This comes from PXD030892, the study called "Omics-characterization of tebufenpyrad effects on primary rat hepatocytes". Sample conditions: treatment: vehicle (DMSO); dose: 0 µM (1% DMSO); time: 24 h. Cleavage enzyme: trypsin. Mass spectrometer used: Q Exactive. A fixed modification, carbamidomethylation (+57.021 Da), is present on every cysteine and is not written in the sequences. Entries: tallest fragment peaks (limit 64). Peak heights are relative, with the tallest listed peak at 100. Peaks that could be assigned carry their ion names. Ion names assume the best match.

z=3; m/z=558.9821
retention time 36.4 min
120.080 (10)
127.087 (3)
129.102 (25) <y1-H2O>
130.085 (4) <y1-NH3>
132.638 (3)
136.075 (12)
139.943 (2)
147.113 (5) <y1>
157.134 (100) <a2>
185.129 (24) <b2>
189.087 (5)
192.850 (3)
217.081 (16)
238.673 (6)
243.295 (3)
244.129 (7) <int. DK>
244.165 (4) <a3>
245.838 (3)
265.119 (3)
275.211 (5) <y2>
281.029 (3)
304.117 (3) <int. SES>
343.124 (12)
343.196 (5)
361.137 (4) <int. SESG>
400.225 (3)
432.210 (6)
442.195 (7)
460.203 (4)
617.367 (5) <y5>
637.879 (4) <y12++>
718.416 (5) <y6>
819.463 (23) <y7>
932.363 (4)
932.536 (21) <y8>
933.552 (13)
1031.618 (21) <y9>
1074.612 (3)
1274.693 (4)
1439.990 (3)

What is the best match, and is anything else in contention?
AISESGVVLTTNLDKK (0.99)